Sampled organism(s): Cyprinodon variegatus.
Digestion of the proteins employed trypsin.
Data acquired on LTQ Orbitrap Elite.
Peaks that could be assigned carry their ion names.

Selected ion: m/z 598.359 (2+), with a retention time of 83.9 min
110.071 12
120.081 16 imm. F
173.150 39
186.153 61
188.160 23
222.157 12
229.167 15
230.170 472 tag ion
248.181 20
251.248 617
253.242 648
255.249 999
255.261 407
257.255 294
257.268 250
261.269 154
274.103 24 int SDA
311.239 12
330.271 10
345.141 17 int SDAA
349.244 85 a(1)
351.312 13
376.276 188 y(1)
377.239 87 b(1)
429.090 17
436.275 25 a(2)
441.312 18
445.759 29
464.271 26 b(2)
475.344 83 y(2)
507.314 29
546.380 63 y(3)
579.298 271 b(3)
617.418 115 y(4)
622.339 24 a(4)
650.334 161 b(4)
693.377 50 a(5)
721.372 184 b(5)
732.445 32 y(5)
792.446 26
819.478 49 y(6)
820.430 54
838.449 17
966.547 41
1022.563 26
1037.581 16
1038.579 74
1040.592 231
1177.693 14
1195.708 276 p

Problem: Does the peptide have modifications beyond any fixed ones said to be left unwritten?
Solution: Yes, the peptide is modified: a TMT 6/10/11-plex tag on the N-terminus and a TMT 6/10/11-plex tag on K7.

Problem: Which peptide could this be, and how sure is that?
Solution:
  [TMT6plex]-FSDAAVK[TMT6plex] (confidence 99%)

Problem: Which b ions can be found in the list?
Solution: b1, b2, b3, b4 and b5.

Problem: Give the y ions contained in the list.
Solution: y1, y2, y3, y4, y5 and y6.

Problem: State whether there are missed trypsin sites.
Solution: The peptide contains none.

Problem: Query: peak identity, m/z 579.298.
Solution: mz=579.298; ion=b(3); description=the first 3 residues (FSD), charge 1+